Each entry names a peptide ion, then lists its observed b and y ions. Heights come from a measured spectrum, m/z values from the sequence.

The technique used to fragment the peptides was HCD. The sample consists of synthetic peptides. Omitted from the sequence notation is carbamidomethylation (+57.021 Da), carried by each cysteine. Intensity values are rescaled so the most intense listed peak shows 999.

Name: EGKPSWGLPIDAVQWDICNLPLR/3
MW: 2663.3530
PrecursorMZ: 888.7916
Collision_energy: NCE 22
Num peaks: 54
175.119 77 y1+
187.071 7 b2+
288.203 22 y2+
315.166 51 b3+
385.256 999 y3+
386.710 26 y6++
412.219 4 b4+
443.252 30 y7++
476.748 18 b9++
498.340 120 y4+
499.251 15 b5+
500.766 11 y8++
533.290 14 b10++
590.803 61 b11++
593.805 206 y9++
612.383 114 y5+
626.322 254 b12++
657.835 236 y10++
675.856 198 b13++
685.330 31 b6+
707.369 46 y11++
739.886 287 b14++
742.352 13 b7+
742.888 14 y12++
772.413 337 y6+
800.401 14 y13++
832.925 129 b15++
855.436 229 b8+
885.497 159 y7+
890.439 156 b16++
905.469 165 y15++
946.981 76 b17++
952.489 4 b9+
962.011 6 y16++
990.522 5 y17++
1000.524 294 y8+
1026.996 21 b18++
1065.573 28 b10+
1083.562 6 y18++
1084.017 39 b19++
1127.078 22 y19++
1140.560 143 b20++
1175.604 21 y20++
1180.600 28 b11+
1186.604 320 y9+
1189.086 4 b21++
1245.628 12 b22++
1251.637 49 b12+
1314.662 176 y10+
1350.705 99 b13+
1413.731 18 y11+
1478.764 47 b14+
1599.795 8 y13+
1779.870 3 b16+

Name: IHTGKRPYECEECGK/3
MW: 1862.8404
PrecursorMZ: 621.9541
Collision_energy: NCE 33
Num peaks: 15
147.113 63 y1+
204.134 112 y2+
251.150 531 b2+
352.198 49 b3+
364.165 166 y3+
493.208 43 y4+
621.806 36 b10++
664.274 29 y10++
750.849 27 b12++
756.832 261 y12++
782.281 41 y6+
807.356 999 y13++
859.375 32 b14++
875.885 83 y14++
1171.439 52 y9+

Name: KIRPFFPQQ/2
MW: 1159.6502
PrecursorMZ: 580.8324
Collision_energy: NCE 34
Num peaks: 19
147.076 650 y1+
242.186 27 b2+
248.174 8 b4++
275.135 88 y2+
321.708 19 b5++
372.188 682 y3+
395.242 164 b6++
398.287 296 b3+
443.769 350 b7++
495.340 28 b4+
507.798 185 b8++
519.256 62 y4+
642.409 154 b5+
763.377 27 y6+
789.477 999 b6+
886.530 46 b7+
919.478 82 y7+
1014.588 250 b8+
1032.562 62 y8+